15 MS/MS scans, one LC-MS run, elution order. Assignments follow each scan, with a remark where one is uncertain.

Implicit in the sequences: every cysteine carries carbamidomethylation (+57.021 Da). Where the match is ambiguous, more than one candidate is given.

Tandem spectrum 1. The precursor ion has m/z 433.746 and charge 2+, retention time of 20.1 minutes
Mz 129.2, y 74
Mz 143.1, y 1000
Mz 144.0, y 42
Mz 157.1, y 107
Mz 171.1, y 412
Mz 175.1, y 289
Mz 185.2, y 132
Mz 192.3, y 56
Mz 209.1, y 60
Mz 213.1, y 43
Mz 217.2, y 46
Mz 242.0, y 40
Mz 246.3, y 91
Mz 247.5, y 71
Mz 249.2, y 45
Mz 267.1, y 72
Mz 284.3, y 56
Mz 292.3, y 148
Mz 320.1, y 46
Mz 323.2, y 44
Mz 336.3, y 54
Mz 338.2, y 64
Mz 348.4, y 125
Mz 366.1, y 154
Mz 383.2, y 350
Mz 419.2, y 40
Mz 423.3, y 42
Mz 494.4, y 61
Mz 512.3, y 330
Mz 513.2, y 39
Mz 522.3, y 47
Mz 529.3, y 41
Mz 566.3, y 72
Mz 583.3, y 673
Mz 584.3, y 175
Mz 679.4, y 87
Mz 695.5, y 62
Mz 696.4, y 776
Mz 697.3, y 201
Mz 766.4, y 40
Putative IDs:
1. AVLAEHAR [high]
Explained intensity: 80%
Residues whose order the peaks leave open: A1-V2
Peak annotations: a2 = 143.1, y1-18 = 157.1, b2 = 171.1, y1 = 175.1, y2 = 246.3, b3 = 284.3, y5^2 = 292.3, y3-17 = 366.1, y3 = 383.2, y4-18 = 494.4, y4 = 512.3, y4 13C = 513.2, y5-17 = 566.3, y5 = 583.3, y5 13C = 584.3, y6-17 = 679.4, y6 = 696.4, y6 13C = 697.3

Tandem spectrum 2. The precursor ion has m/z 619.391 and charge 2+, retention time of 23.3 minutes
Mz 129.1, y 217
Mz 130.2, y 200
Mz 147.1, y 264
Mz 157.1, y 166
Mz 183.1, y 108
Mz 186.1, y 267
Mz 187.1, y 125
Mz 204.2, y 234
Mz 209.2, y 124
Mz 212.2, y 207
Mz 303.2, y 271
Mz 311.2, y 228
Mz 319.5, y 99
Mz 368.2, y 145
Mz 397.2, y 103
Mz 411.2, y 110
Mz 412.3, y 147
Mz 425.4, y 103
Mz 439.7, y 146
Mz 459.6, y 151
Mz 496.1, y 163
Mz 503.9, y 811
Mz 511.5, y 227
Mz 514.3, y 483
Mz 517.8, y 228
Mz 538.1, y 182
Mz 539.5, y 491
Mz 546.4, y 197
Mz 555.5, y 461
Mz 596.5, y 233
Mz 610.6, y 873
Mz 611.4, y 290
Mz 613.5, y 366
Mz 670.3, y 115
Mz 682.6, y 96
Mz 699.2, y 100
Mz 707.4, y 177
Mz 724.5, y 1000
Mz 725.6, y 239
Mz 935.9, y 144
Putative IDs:
1. RVALVGKPNVGK [high]
Explained intensity: 54%
Protein match: GTPase Der (engA, I7FF59)
Residues whose order the peaks leave open: R1-V5, P8-N9
Peak annotations: a1 or y1-18 = 129.1, y1 = 147.1, y2-18 = 186.1, y2 = 204.2, y3 = 303.2, a4 = 412.3, a5 = 511.5, y5 = 514.3, b10^2 = 517.8, b5 = 539.5, b11^2 = 546.4, b6 = 596.5, precursor-18^2 = 610.6, b7-17 = 707.4, b7 = 724.5, b7 13C = 725.6

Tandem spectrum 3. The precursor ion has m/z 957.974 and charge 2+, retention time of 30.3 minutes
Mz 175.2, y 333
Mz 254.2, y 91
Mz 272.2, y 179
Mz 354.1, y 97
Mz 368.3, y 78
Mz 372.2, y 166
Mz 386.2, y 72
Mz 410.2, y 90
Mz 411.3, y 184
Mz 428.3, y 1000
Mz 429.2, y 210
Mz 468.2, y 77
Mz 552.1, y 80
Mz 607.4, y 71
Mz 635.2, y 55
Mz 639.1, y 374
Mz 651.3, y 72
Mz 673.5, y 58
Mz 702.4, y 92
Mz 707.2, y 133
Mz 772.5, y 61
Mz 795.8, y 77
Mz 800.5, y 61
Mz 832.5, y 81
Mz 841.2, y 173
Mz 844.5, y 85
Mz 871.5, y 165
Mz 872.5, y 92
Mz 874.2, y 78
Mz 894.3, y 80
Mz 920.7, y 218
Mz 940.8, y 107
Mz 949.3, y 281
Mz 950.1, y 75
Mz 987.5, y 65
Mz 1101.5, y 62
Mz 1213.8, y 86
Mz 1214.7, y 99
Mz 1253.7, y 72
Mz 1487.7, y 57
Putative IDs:
1. AYHGGTDTAINLTGDPRR [high]
Explained intensity: 57%
Protein match: Adenosylmethionine--8-amino-7-oxononanoate transaminase (MSMEG_2450, A0QV52)
Residues whose order the peaks leave open: A1-Y2, G5-D7, T8-I10, T13-D15, P16-R17
Peak annotations: y1 = 175.2, b3-18 = 354.1, b3 = 372.2, y3-18 = 410.2, y3-17 or b4-18 = 411.3, y3 = 428.3, b4 = 429.2, b5-18 = 468.2, y11^2 = 607.4, b7 = 702.4, y15^2 = 772.5, y16^2 = 841.2, precursor-18^2 = 949.3, b10 = 987.5, b11 = 1101.5, y11 = 1213.8, b12 = 1214.7, b15 = 1487.7

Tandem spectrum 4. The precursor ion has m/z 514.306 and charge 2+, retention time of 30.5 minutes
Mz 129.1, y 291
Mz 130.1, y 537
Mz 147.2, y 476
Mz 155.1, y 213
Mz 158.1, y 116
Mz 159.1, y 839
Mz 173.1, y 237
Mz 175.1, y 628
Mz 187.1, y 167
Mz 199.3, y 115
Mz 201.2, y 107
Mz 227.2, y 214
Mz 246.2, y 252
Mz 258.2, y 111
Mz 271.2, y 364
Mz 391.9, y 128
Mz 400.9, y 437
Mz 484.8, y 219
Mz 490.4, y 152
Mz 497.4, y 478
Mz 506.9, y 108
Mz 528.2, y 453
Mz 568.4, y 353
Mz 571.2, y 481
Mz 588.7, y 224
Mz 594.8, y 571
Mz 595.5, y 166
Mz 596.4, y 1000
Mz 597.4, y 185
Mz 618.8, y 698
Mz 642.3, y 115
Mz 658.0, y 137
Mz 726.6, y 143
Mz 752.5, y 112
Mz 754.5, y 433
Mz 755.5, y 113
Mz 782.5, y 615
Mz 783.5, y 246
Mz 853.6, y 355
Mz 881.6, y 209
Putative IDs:
1. RSGPVVWVK [high]
Explained intensity: 43%
Protein match: Methionine synthase (metH, A0QZX6)
Residues whose order the peaks leave open: R1-V5
Peak annotations: a1 or y1-18 = 129.1, y1-17 = 130.1, y1 = 147.2, W immonium = 159.1, b2-17 = 227.2, y2 = 246.2, b7^2 = 391.9, b5 = 497.4, b6 = 596.4, b6 13C = 597.4, b7 = 782.5, b7 13C = 783.5, b8 = 881.6

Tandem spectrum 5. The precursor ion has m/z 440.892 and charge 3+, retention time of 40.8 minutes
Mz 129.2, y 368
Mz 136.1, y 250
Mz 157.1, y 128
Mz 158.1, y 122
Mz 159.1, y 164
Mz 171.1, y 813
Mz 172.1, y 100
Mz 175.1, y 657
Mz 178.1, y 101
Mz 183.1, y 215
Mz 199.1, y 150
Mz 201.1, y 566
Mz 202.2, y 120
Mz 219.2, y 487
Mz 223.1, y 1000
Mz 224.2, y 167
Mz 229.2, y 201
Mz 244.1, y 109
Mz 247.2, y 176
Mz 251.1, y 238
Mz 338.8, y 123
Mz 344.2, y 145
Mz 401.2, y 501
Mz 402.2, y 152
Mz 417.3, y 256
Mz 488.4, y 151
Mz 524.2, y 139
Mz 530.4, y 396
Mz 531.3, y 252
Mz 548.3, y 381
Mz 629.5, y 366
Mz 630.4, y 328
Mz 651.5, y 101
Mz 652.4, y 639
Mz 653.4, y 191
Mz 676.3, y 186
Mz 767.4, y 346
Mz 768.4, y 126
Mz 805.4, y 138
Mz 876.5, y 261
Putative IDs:
1. DMVVAEKFPER [high]
Explained intensity: 36%
Protein match: Pyrroline-5-carboxylate reductase (proC, I7F763)
Residues whose order the peaks leave open: D1-M2, P9-E10
Peak annotations: y1-18 = 157.1, y1 = 175.1, y3^2 = 201.1, a2 = 219.2, b2-18 = 229.2, b2 = 247.2, y5^2 = 338.8, y3 = 401.2, y3 13C = 402.2, y8^2 = 488.4, y4 = 548.3, y5 = 676.3, y6 = 805.4, y7 = 876.5

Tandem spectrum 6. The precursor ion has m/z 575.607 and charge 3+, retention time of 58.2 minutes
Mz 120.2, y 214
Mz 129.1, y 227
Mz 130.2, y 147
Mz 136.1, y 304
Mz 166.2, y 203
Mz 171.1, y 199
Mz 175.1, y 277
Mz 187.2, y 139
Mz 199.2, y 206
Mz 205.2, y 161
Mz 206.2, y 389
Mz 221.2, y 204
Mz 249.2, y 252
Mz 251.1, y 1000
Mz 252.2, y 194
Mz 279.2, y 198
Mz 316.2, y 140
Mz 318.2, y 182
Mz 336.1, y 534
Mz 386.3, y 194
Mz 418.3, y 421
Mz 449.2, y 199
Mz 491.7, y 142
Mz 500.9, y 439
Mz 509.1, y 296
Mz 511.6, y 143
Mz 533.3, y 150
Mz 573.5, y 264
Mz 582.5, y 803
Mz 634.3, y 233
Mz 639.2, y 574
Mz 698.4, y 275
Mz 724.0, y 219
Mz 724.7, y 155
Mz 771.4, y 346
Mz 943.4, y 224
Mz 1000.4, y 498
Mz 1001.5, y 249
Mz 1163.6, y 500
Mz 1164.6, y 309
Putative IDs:
1. MFGLIYGGDHTDTAAR [high]
Explained intensity: 70%
Protein match: PgPepO oligopeptidase Metallo peptidase MEROPS family M13 (MSMEI_0227, I7FCS2)
Residues whose order the peaks leave open: M1-F2, G8-D9, T13-A15
Peak annotations: F immonium = 120.2, Y immonium = 136.1, y1 = 175.1, a2 = 251.1, b2 = 279.2, b3 = 336.1, y7^2 = 386.3, y4 = 418.3, b4 = 449.2, y10-18^2 = 491.7, y10^2 = 500.9, y5 = 533.3, y11-18^2 = 573.5, y11^2 = 582.5, y6 = 634.3, y12^2 = 639.2, y14^2 = 724.0, y7 = 771.4, y9 = 943.4, y10 = 1000.4, y10 13C = 1001.5, y11 = 1163.6, y11 13C = 1164.6

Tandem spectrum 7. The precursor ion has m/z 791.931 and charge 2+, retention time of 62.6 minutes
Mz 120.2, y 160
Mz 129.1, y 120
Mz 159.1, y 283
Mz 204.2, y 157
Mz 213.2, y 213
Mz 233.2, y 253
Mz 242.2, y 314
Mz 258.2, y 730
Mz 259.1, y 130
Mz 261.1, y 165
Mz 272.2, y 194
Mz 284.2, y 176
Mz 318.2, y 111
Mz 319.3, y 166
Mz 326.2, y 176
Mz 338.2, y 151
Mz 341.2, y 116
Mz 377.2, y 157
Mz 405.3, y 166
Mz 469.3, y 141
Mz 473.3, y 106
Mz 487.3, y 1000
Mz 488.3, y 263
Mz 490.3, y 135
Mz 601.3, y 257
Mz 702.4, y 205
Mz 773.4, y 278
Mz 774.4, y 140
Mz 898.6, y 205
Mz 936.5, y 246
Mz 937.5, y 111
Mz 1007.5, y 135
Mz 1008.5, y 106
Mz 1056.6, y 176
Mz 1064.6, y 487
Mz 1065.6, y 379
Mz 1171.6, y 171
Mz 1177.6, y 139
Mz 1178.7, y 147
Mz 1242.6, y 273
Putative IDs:
1. GALVADSAGALQASVPR [fairly high]
Explained intensity: 17%
Protein match: Immunogenic protein MPB64/MPT64 (MSMEG_1051, A0QRB0)
Residues whose order the peaks leave open: G1-A2, S7-A8, G9-V15, P16-R17
Peak annotations: b2 = 129.1, b3 = 242.2, y2 = 272.2, b4 = 341.2, y9 = 898.6, y11 = 1056.6, y12 = 1171.6, y13 = 1242.6

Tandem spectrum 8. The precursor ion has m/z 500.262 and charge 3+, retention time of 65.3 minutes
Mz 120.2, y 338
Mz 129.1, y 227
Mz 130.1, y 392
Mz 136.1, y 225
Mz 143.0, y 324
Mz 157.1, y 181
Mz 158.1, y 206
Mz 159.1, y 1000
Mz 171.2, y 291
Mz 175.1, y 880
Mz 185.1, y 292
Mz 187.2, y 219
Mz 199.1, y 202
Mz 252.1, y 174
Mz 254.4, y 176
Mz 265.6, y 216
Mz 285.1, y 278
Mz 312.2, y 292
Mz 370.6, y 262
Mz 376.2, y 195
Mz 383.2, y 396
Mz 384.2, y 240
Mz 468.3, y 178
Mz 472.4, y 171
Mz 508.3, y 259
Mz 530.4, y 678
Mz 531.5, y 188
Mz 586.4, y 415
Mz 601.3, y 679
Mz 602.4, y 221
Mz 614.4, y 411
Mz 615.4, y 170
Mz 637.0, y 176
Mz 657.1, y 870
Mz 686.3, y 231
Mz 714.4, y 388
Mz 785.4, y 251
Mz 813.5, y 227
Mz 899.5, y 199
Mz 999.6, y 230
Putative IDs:
1. NTFHWVLAFAHR [high]
Explained intensity: 49%
Protein match: 4-diphosphocytidyl-2-C-methyl-D-erythritol kinase (ispE, A0R3D7)
Residues whose order the peaks leave open: N1-H4
Peak annotations: F immonium = 120.2, y1-17 = 158.1, W immonium = 159.1, y1 = 175.1, b2-17 = 199.1, y2 = 312.2, y3 = 383.2, y4 = 530.4, y4 13C = 531.5, y5 = 601.3, y5 13C = 602.4, b5 = 686.3, y6 = 714.4, b6 = 785.4, y7 = 813.5, y8 = 999.6

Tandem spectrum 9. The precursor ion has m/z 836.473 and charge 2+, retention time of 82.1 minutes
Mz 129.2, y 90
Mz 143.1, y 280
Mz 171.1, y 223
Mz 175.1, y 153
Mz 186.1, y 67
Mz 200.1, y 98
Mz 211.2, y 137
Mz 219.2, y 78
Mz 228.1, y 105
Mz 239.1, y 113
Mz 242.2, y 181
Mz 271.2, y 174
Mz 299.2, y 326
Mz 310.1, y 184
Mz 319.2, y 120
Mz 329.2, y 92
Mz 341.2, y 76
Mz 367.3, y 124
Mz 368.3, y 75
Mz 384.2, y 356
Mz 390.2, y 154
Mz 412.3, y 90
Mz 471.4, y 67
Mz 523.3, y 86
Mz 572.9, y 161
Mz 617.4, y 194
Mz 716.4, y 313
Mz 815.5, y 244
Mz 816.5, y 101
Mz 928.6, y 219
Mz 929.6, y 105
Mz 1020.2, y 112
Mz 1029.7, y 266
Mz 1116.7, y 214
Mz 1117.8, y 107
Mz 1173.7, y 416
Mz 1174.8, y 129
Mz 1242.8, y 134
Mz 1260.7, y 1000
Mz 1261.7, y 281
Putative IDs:
1. GLAGISGSTLVVNIAGSR [high]
Explained intensity: 79%
Residues whose order the peaks leave open: G1-L2, N13-I14, G16-S17
Peak annotations: a2 = 143.1, b2 = 171.1, y1 = 175.1, b3 = 242.2, a4 = 271.2, b4 = 299.2, y3 = 319.2, a5 = 384.2, y4 = 390.2, b5 = 412.3, a6 = 471.4, y6 = 617.4, y7 = 716.4, y8 = 815.5, y8 13C = 816.5, y9 = 928.6, y9 13C = 929.6, y10 = 1029.7, y11 = 1116.7, y11 13C = 1117.8, y12 = 1173.7, y12 13C = 1174.8, y13-18 = 1242.8, y13 = 1260.7, y13 13C = 1261.7

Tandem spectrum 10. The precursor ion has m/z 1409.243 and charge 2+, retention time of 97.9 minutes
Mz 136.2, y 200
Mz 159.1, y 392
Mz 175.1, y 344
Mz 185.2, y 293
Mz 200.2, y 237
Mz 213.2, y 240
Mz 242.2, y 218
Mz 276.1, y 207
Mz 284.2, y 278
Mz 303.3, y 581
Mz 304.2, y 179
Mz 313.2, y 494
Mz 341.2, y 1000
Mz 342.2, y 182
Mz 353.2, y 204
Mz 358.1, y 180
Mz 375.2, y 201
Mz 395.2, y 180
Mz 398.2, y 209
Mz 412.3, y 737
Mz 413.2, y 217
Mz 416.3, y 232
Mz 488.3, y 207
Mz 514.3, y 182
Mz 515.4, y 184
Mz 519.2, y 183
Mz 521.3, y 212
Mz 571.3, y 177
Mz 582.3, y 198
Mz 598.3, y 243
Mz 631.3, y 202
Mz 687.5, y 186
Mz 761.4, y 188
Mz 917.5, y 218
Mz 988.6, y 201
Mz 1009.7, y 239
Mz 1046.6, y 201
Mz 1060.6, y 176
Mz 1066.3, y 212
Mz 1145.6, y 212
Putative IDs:
1. VLQAIGFAPNVEGYGLEAAGVELTDRK [fairly high]
Explained intensity: 49%
Protein match: Dihydrolipoyl dehydrogenase (lpd, I7FX95)
Residues whose order the peaks leave open: V1-L2, I5-G6, F7-A8, P9-A18, G20-V21, E22-L23, T24-D25, R26-K27
Peak annotations: Y immonium = 136.2, a2 = 185.2, b2 = 213.2, y2 = 303.3, a3 = 313.2, b3 = 341.2, b4-17 = 395.2, b4 = 412.3, b4 13C = 413.2, y4 = 519.2, b6 = 582.3, y6 = 761.4, y8 = 917.5, y9 = 988.6, y19^2 = 1009.7

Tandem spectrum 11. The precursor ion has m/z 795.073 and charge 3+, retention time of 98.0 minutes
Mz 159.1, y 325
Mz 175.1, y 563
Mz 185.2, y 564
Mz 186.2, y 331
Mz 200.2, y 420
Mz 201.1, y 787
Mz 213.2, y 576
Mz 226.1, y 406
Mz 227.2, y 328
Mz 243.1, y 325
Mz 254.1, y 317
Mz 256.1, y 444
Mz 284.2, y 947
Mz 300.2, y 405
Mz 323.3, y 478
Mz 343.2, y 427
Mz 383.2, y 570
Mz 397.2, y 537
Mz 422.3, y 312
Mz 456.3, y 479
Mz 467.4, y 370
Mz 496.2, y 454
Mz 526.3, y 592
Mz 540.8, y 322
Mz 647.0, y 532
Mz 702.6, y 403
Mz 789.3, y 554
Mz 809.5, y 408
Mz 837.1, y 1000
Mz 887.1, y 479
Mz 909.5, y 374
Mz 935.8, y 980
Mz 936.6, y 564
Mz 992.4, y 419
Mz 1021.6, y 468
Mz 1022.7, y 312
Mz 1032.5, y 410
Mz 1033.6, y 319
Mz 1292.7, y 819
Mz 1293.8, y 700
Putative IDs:
1. SGPPQVPWLEPDVGDHLEALAR [fairly high]
Explained intensity: 23%
Protein match: Coproporphyrin III ferrochelatase (cpfC, A0QX29)
Residues whose order the peaks leave open: S1-Q5, P7-E10, P11-D15, H16-A21
Peak annotations: W immonium = 159.1, y1 = 175.1, b5 = 467.4, y12^2 = 647.0, precursor-18^3 = 789.3, y7 = 809.5, y16^2 = 909.5, y12 = 1292.7, y12 13C = 1293.8

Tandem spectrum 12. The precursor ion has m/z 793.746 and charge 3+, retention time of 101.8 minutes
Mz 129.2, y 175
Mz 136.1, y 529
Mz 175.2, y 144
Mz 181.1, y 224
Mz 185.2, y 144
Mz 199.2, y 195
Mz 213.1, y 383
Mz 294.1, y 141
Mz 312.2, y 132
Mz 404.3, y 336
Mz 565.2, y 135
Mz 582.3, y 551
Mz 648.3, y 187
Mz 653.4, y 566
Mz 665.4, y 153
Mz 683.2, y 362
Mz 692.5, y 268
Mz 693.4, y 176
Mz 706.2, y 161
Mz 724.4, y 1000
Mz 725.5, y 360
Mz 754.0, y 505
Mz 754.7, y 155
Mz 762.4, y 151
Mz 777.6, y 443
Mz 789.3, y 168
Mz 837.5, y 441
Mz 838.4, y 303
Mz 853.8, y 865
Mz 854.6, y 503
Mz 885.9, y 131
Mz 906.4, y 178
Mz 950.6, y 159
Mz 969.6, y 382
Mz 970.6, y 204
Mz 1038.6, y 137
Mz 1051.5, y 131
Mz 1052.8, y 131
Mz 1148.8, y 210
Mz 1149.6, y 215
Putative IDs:
1. IKDAYDAEPDLPTLLAAPYFR [high]
Explained intensity: 40%
Protein match: 6-phosphogluconate dehydrogenase, decarboxylating (gnd, A0QYE7)
Residues whose order the peaks leave open: I1-E8, P9-L11, P18-F20
Peak annotations: Y immonium = 136.1, y1 = 175.2, y4-17 = 565.2, y4 = 582.3, y5 = 653.4, y6 = 724.4, y6 13C = 725.5, y7 = 837.5, y7 13C = 838.4, b8 = 906.4, y8 = 950.6, y9 = 1051.5, y10 = 1148.8

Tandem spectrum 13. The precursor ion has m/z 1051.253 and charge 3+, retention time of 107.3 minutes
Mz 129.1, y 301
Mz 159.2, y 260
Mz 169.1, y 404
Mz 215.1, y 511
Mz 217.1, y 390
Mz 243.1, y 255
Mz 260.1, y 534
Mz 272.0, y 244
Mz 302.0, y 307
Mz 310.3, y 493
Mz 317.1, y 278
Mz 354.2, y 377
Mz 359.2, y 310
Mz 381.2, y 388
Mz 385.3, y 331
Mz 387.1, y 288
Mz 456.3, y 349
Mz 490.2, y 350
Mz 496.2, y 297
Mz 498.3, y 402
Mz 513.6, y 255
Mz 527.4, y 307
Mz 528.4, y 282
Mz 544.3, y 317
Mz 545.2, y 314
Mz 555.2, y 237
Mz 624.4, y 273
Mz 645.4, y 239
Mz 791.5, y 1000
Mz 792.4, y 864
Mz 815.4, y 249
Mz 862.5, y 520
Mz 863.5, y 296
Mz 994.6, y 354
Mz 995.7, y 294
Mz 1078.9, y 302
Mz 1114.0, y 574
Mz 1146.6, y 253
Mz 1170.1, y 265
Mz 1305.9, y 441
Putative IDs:
1. AGMIGLAEALAPVLADKGITINAVAPGFIETK [low]
Peak annotations: b2 = 129.1, b3-17 = 243.1, b3 = 260.1, y3-18 = 359.2, y4 = 490.2, y7 = 791.5, y8 = 862.5, y8 13C = 863.5, b21-18^2 = 994.6, y11 = 1146.6, y23^2 = 1170.1

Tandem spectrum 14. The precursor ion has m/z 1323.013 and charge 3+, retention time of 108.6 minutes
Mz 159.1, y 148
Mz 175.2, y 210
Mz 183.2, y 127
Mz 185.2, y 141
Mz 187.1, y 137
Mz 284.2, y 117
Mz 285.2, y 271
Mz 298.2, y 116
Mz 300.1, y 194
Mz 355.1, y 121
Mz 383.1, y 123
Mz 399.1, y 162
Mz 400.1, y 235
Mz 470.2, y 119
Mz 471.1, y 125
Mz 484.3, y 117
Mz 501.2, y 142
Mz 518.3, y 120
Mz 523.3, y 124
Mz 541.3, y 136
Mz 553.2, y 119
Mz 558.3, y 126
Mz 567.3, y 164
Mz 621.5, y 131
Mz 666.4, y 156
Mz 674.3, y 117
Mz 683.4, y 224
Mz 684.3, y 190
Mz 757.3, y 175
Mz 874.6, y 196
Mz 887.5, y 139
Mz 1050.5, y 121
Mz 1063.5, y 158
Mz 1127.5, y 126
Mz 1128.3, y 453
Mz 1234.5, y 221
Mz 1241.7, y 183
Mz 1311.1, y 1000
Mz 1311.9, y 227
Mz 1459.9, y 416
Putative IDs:
1. NGIDTTVWYPAEPGPDESVLAELGVDLNRPIVAFVGR [fairly high]
Explained intensity: 44%
Protein match: Alpha-maltose-1-phosphate synthase (glgM, A0R2E2)
Residues whose order the peaks leave open: N1-I3, T6-W8, P10-E12, P13-D16, S18-D26, L27-G36
Peak annotations: W immonium = 159.1, y1 = 175.2, b3 = 285.2, b4-17 = 383.1, b4 = 400.1, b5-17 = 484.3, b5 = 501.2, y11^2 = 621.5, b7-18 = 683.4, b8 = 887.5, b9 = 1050.5, y20^2 = 1063.5, y21^2 = 1127.5, y11 = 1241.7, y25^2 = 1311.1

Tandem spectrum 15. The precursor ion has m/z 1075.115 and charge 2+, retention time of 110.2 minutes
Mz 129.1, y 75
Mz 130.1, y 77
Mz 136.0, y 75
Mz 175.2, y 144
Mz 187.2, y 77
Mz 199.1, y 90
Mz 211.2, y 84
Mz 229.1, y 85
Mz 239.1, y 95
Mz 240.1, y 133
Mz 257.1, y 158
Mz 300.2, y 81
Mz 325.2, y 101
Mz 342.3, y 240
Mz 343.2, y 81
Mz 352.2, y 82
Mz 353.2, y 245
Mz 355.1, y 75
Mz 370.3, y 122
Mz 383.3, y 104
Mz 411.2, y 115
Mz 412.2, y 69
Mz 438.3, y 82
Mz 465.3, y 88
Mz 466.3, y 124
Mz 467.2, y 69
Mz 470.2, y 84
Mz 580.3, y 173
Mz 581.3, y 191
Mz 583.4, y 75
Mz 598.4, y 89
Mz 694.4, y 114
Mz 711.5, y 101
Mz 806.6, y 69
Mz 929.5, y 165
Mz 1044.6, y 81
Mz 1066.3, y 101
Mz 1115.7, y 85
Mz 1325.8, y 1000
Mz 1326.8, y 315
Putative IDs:
1. QQLLDLLPIADATEVAGLLR [fairly high]
Explained intensity: 76%
Protein match: Type III restriction enzyme (MSMEI_1204, I7F7X4)
Residues whose order the peaks leave open: L4-D5, P8-I9, A12-L19
Peak annotations: y1 = 175.2, a2 = 229.1, b2-18 = 239.1, b2-17 = 240.1, b2 = 257.1, a3 = 342.3, b3-18 = 352.2, b3-17 = 353.2, b3 = 370.3, y3-18 = 383.3, b4-18 = 465.3, b4-17 = 466.3, b5-18 = 580.3, b5-17 = 581.3, b5 = 598.4, b6-17 = 694.4, b6 = 711.5, b7-18 = 806.6, y9 = 929.5, y10 = 1044.6, precursor-18^2 = 1066.3, y11 = 1115.7, y13 = 1325.8, y13 13C = 1326.8

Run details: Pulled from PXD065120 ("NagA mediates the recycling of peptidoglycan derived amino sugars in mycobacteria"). The sample is from Mycolicibacterium smegmatis. Sample details: material: whole cells; medium: Middlebrook 7H9; time: mid-exponential phase (OD600 0.8); genotype: wild type. Proteins were digested with trypsin. The measurements were made on Orbitrap Fusion. Fragment masses are of low resolution, good to about 0.5 m/z.